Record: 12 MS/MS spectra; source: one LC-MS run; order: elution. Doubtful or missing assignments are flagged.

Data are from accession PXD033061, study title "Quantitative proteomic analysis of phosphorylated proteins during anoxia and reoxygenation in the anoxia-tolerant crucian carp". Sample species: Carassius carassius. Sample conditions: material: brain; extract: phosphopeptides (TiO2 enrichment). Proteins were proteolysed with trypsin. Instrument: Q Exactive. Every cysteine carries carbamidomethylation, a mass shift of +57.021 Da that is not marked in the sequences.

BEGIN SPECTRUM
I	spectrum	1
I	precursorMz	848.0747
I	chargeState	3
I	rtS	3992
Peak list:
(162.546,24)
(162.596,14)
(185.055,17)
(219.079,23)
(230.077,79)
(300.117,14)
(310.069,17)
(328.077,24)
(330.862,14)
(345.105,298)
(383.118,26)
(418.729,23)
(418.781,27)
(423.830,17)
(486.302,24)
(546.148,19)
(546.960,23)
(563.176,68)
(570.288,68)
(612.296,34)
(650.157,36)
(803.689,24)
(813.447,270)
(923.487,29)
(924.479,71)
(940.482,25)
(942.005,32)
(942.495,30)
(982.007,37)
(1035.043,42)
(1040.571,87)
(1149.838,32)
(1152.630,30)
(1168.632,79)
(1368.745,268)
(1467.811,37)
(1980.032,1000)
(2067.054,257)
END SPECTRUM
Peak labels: 486.302 y4 | 813.447 y7 +PTE | 1040.571 y9 +VQ | 1168.632 y10 +Q | 1368.745 y12 +SI | 1467.811 y13 +V | 942.005 y17++ | 1980.032 y18 +P | 2067.054 y19 +S | 230.077 b2 +DN | 345.105 b3 +D | 563.176 b5 +MS | 923.487 y8-H2O | 924.479 y8-NH3 | 982.007 y18-NH3++ | 328.077 b3-NH3 | 546.148 b5-NH3 | 219.079 internal-MS | 300.117 internal-PSN(+0.98) | 570.288 internal-PTENK | 612.296 internal-PSN(+0.98)NVV
Match: DNDMSPSN(+0.98)NVVSIQVQPTENKPK (50%); else DNDMSPSNN(+0.98)VVSIQVQPTENKPK (45%)

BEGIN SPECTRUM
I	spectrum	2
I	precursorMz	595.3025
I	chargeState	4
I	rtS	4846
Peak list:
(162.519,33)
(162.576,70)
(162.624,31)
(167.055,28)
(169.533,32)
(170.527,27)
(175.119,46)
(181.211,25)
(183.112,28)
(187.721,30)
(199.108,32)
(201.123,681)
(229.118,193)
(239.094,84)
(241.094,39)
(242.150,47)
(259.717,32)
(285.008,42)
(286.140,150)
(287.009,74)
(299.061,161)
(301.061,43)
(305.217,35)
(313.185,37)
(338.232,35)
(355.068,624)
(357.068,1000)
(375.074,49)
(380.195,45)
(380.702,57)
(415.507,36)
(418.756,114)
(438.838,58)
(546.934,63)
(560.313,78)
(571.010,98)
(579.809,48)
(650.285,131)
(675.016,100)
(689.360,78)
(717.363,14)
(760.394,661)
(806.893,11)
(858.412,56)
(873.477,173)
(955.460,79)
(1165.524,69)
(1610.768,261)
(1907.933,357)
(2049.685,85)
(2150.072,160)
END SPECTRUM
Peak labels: 175.119 y1 +R | 560.313 y4 +EQK | 689.360 y5 +E | 760.394 y6 +A | 380.702 y6++ | 873.477 y7 +I | 579.809 y10++ +GDI | 1610.768 y14 | 2150.072 y20 | 717.363 y20+++ | 229.118 b2 +DL | 286.140 b3 +G | 201.123 a2 | 242.150 internal-LGA | 313.185 internal-IAQ
Match: DLGAIAQVHAEN(+0.98)GDIIAEEQKR (90%)
Formula: C100H164N30O37; Share of listed intensity explained: 41%; Order not shown by the fragments: D1-L2, A4-V8, H9-N12, G13-I15, E19-K21

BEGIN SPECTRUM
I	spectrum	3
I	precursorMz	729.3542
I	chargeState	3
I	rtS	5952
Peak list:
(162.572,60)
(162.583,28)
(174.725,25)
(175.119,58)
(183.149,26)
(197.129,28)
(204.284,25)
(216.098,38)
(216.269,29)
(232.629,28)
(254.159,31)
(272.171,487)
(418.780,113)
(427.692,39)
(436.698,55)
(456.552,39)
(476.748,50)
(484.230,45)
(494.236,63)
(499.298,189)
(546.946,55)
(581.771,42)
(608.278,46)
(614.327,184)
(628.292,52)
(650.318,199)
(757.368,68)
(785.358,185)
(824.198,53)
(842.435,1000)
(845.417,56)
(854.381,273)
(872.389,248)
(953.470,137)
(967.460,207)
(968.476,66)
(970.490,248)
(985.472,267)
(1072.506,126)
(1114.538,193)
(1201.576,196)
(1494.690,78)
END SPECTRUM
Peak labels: 175.119 y1 +R | 272.171 y2 +P | 499.298 y4 +NI | 614.327 y5 +D | 842.435 y7 +ID | 970.490 y8 +Q | 1114.538 y10 +GS | 1201.576 y11 +S | 494.236 b4 | 785.358 b7 +SGF | 872.389 b8 +S | 436.698 b8++ | 985.472 b9 +L | 1072.506 b10 +S | 254.159 y2-H2O | 953.470 y8-NH3 | 476.748 y8-H2O++ | 854.381 b8-H2O | 427.692 b8-H2O++ | 967.460 b9-H2O | 484.230 b9-H2O++ | 216.098 internal-QS
Match: N(+0.98)LHQSGFSLSGSQIDDNIPR (95%)
Formula: C92H144N28O34; Share of listed intensity explained: 79%; Order not shown by the fragments: N1-Q4, S5-F7, G11-S12, I14-D15, N17-I18

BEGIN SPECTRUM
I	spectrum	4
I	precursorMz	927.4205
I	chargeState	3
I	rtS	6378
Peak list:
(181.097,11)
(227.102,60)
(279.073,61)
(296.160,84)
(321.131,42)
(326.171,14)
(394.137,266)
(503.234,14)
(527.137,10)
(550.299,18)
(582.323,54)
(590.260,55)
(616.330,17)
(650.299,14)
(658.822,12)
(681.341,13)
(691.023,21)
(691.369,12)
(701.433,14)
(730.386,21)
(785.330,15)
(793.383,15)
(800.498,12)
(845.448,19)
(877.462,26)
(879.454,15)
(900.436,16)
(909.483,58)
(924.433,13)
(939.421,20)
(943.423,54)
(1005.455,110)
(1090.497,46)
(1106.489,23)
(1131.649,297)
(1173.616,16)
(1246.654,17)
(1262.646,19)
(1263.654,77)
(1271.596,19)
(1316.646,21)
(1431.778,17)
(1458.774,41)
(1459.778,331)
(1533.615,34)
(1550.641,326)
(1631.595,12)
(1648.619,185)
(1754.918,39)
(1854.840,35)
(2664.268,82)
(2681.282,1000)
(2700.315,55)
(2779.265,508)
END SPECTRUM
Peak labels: 701.433 y6 | 800.498 y7 +V | 1131.649 y10 +PYA | 924.433 b7 | 1648.619 b13 | 1090.497 b9-H3PO4 | 1550.641 b13-H3PO4 | 1631.595 b13-NH3 | 2779.265 p
Match: GYFEDRRPS(+79.97)ANCDPYAVTQALIR as its M+1 isotope (80%); else GYFEDRRPS(+79.97)AN(+0.98)CDPYAVTQALIR (5%)

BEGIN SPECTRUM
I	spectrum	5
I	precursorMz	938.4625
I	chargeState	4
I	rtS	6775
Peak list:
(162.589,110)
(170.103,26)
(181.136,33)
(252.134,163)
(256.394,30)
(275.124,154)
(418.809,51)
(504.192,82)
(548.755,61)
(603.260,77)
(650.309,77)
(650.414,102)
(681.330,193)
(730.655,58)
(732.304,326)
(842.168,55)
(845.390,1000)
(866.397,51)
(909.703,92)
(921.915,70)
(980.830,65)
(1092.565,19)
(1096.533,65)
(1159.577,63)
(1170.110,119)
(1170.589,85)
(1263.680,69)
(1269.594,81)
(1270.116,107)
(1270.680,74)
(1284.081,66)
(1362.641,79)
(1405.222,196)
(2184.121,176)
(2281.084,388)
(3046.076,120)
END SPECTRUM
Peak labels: 681.330 y11++ | 2281.084 y19 | 275.124 b2 +HH | 504.192 b4 +ND | 603.260 b5 +V | 732.304 b6 +E | 845.390 b7 +I | 548.755 b10-H2O++
Match: HHNDVEIPATVTGVGLEEKDTFPECPLHFLAQK and a sodium ion in place of a proton (+21.982 Da), position not fixed by the fragments (40%)

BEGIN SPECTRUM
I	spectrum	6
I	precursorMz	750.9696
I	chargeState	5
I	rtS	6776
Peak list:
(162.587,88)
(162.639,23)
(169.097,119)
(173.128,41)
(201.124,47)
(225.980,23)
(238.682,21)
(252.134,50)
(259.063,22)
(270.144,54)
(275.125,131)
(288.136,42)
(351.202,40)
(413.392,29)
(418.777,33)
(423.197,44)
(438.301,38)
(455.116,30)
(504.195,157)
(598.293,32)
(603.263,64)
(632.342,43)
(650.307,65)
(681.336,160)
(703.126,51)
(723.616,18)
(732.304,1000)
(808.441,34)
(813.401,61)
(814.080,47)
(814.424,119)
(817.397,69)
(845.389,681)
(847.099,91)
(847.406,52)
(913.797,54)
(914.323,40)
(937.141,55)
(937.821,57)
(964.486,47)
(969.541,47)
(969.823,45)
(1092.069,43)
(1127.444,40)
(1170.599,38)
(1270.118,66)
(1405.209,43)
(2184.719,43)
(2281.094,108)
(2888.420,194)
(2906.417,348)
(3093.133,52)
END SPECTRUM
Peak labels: 681.336 y11++ | 2281.094 y19 | 937.141 y25+++ | 2906.417 y26 +P | 275.125 b2 +HH | 504.195 b4 +ND | 603.263 b5 +V | 732.304 b6 +E | 845.389 b7 +I | 423.197 b7++ | 2888.420 y26-H2O | 598.293 b11-H2O++ | 817.397 a7 | 169.097 internal-PA | 173.128 internal-TV-CO | 201.124 internal-TV | 252.134 internal-PAT-H2O | 270.144 internal-PAT
Match: HHNDVEIPATVTGVGLEEKDTFPECPLHFLAQK with a sodium ion in place of a proton (+21.982 Da); the site is not settled (40%)

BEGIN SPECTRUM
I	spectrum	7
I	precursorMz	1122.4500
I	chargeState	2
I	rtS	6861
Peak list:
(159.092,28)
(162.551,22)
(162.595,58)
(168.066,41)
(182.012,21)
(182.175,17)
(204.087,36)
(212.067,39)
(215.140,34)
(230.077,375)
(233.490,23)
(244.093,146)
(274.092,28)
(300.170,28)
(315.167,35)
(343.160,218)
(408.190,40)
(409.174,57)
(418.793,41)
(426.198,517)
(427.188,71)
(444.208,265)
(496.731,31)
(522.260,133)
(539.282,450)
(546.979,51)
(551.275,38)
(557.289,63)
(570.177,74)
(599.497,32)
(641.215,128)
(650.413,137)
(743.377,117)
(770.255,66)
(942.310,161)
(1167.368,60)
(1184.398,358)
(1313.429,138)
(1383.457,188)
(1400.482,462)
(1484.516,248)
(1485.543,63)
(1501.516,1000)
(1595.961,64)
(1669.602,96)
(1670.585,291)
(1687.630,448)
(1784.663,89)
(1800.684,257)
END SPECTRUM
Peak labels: 570.177 y5 | 641.215 y6 +A | 770.255 y7 +E | 942.310 y9 +GD | 1184.398 y11 +NQ | 1313.429 y12 +E | 1400.482 y13 +S | 1501.516 y14 +T | 1687.630 y15 +W | 1800.684 y16 +L | 230.077 b2 +DN | 343.160 b3 +L | 444.208 b4 +T | 557.289 b5 +L | 743.377 b6 +W | 244.093 y2-H2O | 1167.368 y11-NH3 | 1383.457 y13-NH3 | 1484.516 y14-NH3 | 1669.602 y15-H2O | 1670.585 y15-NH3 | 212.067 b2-H2O | 426.198 b4-H2O | 427.188 b4-NH3 | 539.282 b5-H2O | 315.167 a3 | 215.140 internal-LT | 300.170 internal-LW | 159.092 imm(W)
Match: DNLTLWTSENQGDEAGDNEN plus a sodium ion in place of a proton (+21.982 Da), site not determined (90%)

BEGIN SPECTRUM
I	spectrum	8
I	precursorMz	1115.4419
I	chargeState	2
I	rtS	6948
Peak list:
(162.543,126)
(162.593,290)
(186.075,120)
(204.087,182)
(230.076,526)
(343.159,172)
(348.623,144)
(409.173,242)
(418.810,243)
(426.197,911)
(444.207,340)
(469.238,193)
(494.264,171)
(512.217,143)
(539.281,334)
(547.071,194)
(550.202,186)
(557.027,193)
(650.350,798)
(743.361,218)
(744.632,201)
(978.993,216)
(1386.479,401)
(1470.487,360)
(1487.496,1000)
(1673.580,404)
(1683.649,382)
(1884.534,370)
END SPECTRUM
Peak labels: 1386.479 y13 | 1487.496 y14 +T | 1673.580 y15 +W | 230.076 b2 +DN | 343.159 b3 +L | 444.207 b4 +T | 743.361 b6 +LW | 1683.649 b14 | 1470.487 y14-NH3 | 426.197 b4-H2O | 539.281 b5-H2O
Match: DNLTLWTSDQQDDEGGEGNN with a sodium ion in place of a proton (+21.982 Da); the site is not settled (40%)

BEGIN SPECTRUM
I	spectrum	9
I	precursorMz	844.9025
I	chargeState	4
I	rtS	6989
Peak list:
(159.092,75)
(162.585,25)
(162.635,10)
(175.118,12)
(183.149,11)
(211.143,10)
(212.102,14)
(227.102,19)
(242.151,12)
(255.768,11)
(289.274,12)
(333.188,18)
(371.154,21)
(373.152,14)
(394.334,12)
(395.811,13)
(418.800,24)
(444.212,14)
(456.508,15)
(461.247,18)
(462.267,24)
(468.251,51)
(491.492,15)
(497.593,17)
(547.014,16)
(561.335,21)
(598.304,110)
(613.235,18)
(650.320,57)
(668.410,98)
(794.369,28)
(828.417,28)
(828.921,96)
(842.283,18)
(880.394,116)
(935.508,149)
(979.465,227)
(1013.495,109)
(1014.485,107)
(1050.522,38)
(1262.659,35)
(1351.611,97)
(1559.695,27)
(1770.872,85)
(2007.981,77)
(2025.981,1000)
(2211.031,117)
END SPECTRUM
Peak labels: 175.118 y1 +R | 333.188 y3 +GT | 461.247 y4 +Q | 598.304 y5 +H | 1262.659 y10 | 828.417 y14++ | 1770.872 y15 +N(+0.98) | 2025.981 y18 +PGT | 1013.495 y18++ | 613.235 b5 | 880.394 b8 +GPI | 979.465 b9 +V | 1351.611 b12 +WGE | 444.212 y4-NH3 | 935.508 y8-NH3 | 468.251 y8-NH3++ | 2007.981 y18-H2O | 183.149 internal-PI-CO | 211.143 internal-PI | 227.102 internal-EP | 242.151 internal-QL | 371.154 internal-PGTN(+0.98) | 373.152 internal-WGE | 159.092 imm(W)
Match: VDCHTGPIVWGEPGTN(+0.98)GQHAFYQLIHQGTR (90%)
Formula: C149H218N44O45S; Share of listed intensity explained: 74%; Order not shown by the fragments: V1-T5, G6-I8, W10-E12, P13-T15, G17-A20, F21-I25, G28-T29

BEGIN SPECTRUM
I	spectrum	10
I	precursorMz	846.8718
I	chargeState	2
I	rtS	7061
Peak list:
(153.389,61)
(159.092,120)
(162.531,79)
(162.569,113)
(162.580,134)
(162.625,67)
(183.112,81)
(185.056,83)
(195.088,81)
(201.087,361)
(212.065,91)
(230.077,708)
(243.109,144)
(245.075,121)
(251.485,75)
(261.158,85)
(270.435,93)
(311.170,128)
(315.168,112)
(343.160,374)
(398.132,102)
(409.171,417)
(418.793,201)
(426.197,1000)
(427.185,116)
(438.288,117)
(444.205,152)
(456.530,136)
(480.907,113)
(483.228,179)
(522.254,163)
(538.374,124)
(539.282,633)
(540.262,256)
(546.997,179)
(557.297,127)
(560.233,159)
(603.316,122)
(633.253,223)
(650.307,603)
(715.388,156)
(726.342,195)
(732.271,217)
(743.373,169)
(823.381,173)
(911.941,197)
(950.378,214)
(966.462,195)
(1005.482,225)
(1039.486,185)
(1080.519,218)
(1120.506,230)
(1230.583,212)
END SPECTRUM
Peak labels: 633.253 y6 | 950.378 y9 +TSE | 230.077 b2 +DN | 343.160 b3 +L | 444.205 b4 +T | 557.297 b5 +L | 743.373 b6 +W | 201.087 y2-H2O | 212.065 b2-H2O | 426.197 b4-H2O | 427.185 b4-NH3 | 539.282 b5-H2O | 540.262 b5-NH3 | 726.342 b6-NH3 | 315.168 a3 | 243.109 internal-NQ | 245.075 internal-DE | 159.092 imm(W)
Match: DNLTLWTSENQGDEA (90%)
Formula: C70H105N19O30; Share of listed intensity explained: 47%; Order not shown by the fragments: D1-N2, T7-E9, N10-A15

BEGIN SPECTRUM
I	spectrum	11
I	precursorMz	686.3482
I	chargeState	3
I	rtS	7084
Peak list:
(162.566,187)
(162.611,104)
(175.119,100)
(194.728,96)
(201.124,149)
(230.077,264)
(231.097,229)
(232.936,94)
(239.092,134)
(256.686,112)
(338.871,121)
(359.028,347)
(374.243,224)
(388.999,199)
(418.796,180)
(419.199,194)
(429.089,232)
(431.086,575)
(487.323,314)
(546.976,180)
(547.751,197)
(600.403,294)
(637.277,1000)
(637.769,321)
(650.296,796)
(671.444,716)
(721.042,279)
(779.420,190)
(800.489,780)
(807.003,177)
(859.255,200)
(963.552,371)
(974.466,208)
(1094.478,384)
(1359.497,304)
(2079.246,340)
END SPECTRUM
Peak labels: 374.243 y3 +NIK | 487.323 y4 +L | 600.403 y5 +L | 671.444 y6 +A | 800.489 y7 +E | 963.552 y8 +Y | 230.077 b2 +N(+0.98)N | 419.199 b7++ | 1094.478 b9 +QE | 547.751 b9++
Match: N(+0.98)NIQHQTQEYEALLNIK (80%); else NN(+0.98)IQHQTQEYEALLNLK (10%); else N(+0.98)NIQHQTQEYEALLNLK (5%)

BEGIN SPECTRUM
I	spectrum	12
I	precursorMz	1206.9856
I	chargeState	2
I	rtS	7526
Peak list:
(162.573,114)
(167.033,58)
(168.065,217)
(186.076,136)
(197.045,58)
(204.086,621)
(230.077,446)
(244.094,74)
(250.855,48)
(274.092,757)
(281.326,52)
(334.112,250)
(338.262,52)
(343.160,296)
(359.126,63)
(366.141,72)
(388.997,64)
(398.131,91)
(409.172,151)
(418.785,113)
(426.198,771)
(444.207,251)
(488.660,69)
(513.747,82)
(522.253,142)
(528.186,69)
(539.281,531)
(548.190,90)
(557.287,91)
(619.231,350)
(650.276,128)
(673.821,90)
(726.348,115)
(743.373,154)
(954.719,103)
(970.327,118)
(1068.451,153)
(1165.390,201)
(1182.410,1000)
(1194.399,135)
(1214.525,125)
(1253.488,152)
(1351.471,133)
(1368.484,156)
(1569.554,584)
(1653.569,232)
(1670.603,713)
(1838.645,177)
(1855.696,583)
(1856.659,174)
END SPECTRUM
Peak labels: 548.190 y6 | 619.231 y7 +A | 970.327 y10 +E(+21.98)AE | 1182.410 y12 +PD | 1569.554 y16 | 1670.603 y17 +T | 1856.659 y18 +W | 230.077 b2 +DN | 343.160 b3 +L | 444.207 b4 +T | 557.287 b5 +L | 743.373 b6 +W | 244.094 y2-H2O | 1165.390 y12-NH3 | 1653.569 y17-NH3 | 1838.645 y18-H2O | 426.198 b4-H2O | 539.281 b5-H2O | 726.348 b6-NH3 | 1214.525 b11-NH3
Match: DNLTLWTSDNAPDEAEAGDGGEN plus a sodium ion in place of a proton (+21.982 Da), site not determined (40%)